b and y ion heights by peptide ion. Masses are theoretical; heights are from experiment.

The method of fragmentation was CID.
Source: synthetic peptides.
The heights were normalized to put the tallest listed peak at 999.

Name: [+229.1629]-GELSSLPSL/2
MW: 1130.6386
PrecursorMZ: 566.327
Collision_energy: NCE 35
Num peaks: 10
219.134 20 y2
316.187 619 y3
429.271 30 y4
516.303 20 y5
529.318 20 b3
616.350 10 b4
703.382 20 b5
816.466 999 b6
845.461 30 y8
1000.551 20 b8

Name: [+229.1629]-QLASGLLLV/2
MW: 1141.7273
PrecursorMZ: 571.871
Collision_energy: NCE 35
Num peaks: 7
231.170 272 y2
344.254 91 y3
471.313 182 b2
542.350 272 b3
601.392 91 y6
799.488 363 b6
912.572 999 b7

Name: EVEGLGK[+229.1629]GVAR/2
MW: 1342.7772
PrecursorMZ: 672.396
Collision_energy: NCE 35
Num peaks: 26
229.118 50 b2
246.156 30 y2
345.224 30 y3
358.161 20 b3
380.256 30 y5^2
402.246 60 y4
408.766 170 y6^2
415.182 40 b4
465.308 40 y7^2
471.777 30 b7^2
493.819 999 y8^2
500.287 40 b8^2
528.266 30 b5
549.821 80 b9^2
558.340 200 y9^2
585.288 70 b6
607.875 669 y10^2
759.504 30 y5
816.525 150 y6
929.609 30 y7
942.546 60 b7
986.631 70 y8
999.567 30 b8
1098.636 60 b9
1115.673 80 y9
1169.673 240 b10

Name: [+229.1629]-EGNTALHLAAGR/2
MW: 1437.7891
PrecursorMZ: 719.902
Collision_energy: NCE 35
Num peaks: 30
232.140 20 y2
303.178 90 y3
359.213 280 b1
374.215 120 y4
404.743 20 y8^2
416.234 100 b2
455.267 40 y9^2
476.756 999 b7^2
487.299 180 y5
512.288 10 y10^2
530.277 240 b3
533.298 599 b8^2
540.799 40 y11^2
568.817 619 b9^2
604.335 370 b10^2
624.358 500 y6
631.325 130 b4
632.846 140 b11^2
702.362 709 b5
737.442 250 y7
808.479 300 y8
815.446 809 b6
909.526 260 y9
952.505 330 b7
1023.569 110 y10
1065.589 190 b8
1080.591 519 y11
1136.626 130 b9
1207.663 60 b10
1264.685 160 b11

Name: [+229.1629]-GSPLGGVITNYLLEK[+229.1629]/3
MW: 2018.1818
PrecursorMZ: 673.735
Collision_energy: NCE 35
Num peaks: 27
287.192 20 b1
366.247 20 y4^2
374.224 20 b2
376.276 999 y1
447.779 210 y5^2
471.276 40 b3
505.318 719 y2
555.324 80 y7^2
584.361 190 b4
611.866 110 y8^2
618.402 400 y3
641.382 629 b5
661.400 410 y9^2
698.403 60 b6
718.422 40 y11^2
731.486 280 y4
774.964 90 y12^2
797.472 160 b7
823.490 120 y13^2
867.006 50 y14^2
894.550 70 y5
910.556 140 b8
1008.593 50 y6
1011.604 20 b9
1109.640 20 y7
1125.646 40 b10
1288.710 20 b11

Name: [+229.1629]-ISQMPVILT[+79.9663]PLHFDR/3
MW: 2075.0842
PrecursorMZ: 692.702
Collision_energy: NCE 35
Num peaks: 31
287.640 130 y4^2
290.146 30 y2
343.254 120 b1
344.182 30 y5^2
392.709 420 y6^2
430.286 50 b2
437.214 190 y3
483.216 60 y7^2
539.758 80 y8^2
558.345 799 b3
574.273 390 y4
596.300 300 y9^2
645.834 370 y10^2
687.357 30 y5
759.881 20 y12^2
784.410 809 y6
786.438 210 b5
820.446 190 b12^2
823.910 20 y13^2
867.426 559 y14^2
885.507 999 b6
893.980 80 b13^2
951.494 350 b14^2
965.424 140 y7
998.591 450 b7
1078.508 200 y8
1111.675 130 b8
1191.592 100 y9
1290.661 40 y10
1387.713 20 y11
1502.826 10 b11

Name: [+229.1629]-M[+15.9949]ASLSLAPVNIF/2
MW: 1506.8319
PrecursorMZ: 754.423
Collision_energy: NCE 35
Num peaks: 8
589.334 809 y5
648.359 48 b4
660.372 190 y6
848.475 238 b6
860.488 24 y8
919.512 999 b7
1115.633 71 b9
1229.676 24 b10

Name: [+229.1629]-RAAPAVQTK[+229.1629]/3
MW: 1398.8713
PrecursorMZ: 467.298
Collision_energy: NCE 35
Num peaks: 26
188.642 17 y1^2
193.639 50 b1^2
229.158 100 b2^2
239.165 183 y2^2
264.676 33 b3^2
303.195 50 y3^2
313.203 133 b4^2
348.721 316 b5^2
376.276 949 y1
386.271 433 b1
388.247 166 y5^2
398.256 549 b6^2
436.774 350 y6^2
457.308 999 b2
462.285 999 b7^2
472.292 50 y7^2
477.323 833 y2
507.811 33 y8^2
512.809 233 b8^2
528.346 83 b3
605.382 483 y3
625.398 67 b4
696.435 233 b5
704.450 117 y4
775.488 200 y5
795.504 233 b6

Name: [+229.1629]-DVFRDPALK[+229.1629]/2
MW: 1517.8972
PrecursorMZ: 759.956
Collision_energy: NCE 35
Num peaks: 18
345.197 40 b1
376.276 120 y1
444.266 20 b2
464.793 10 y6^2
489.360 60 y2
538.327 10 y7^2
572.322 30 b8^2
587.861 569 y8^2
591.334 20 b3
657.450 999 y4
747.435 60 b4
772.477 50 y5
862.462 769 b5
928.578 10 y6
1030.552 20 b7
1075.646 20 y7
1143.636 70 b8
1174.715 30 y8

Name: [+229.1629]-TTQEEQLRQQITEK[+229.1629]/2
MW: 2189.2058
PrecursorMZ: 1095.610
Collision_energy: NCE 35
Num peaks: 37
331.218 61 b1
376.276 757 y1
432.266 61 b2
505.318 333 y2
560.324 303 b3
606.366 726 y3
608.330 30 b8^2
672.359 121 b9^2
686.909 394 y9^2
689.367 394 b4
719.450 424 y4
736.389 212 b10^2
751.430 484 y10^2
792.931 333 b11^2
815.952 151 y11^2
818.409 666 b5
843.455 242 b12^2
847.509 182 y5
879.981 61 y12^2
907.976 999 b13^2
930.505 545 y13^2
946.468 454 b6
975.567 696 y6
1059.552 545 b7
1131.668 454 y7
1215.653 545 b8
1244.752 151 y8
1343.712 151 b9
1372.811 454 y9
1471.770 151 b10
1501.854 303 y10
1584.854 484 b11
1630.896 182 y11
1685.902 182 b12
1758.955 30 y12
1814.945 666 b13
1860.002 121 y13

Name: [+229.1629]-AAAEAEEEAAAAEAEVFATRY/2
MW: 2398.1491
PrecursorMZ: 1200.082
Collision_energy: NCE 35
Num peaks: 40
338.182 30 y2
372.244 100 b2
439.230 30 y3
443.282 220 b3
510.267 80 y4
572.324 509 b4
614.304 20 y11^2
643.361 300 b5
657.336 160 y5
749.862 20 y14^2
756.404 370 y6
772.404 370 b6
885.446 220 y7
901.446 390 b7
914.423 70 y17^2
956.484 579 y8
978.945 20 y18^2
1014.463 50 y19^2
1030.489 829 b8
1085.526 400 y9
1101.526 709 b9
1109.545 999 b20^2
1156.563 649 y10
1172.563 829 b10
1227.600 380 y11
1243.600 440 b11
1298.638 500 y12
1314.637 200 b12
1369.675 589 y13
1443.680 250 b13
1498.717 300 y14
1514.717 70 b14
1627.760 220 y15
1643.760 130 b15
1742.828 100 b16
1756.802 130 y16
1827.840 340 y17
1889.897 60 b17
1956.882 110 y18
1960.934 20 b18

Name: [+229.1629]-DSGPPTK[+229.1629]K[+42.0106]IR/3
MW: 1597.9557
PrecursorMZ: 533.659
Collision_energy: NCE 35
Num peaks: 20
175.119 140 y1
229.658 10 y3^2
288.203 40 y2
345.197 350 b1
408.287 30 y4^2
432.229 260 b2
458.309 70 y3
489.251 440 b3
507.337 100 y6^2
555.863 170 y7^2
571.335 360 b7^2
584.374 160 y8^2
586.303 50 b4
627.890 999 y9^2
656.387 579 b8^2
683.356 20 b5
712.929 609 b9^2
784.404 20 b6
815.566 20 y4
1013.667 30 y6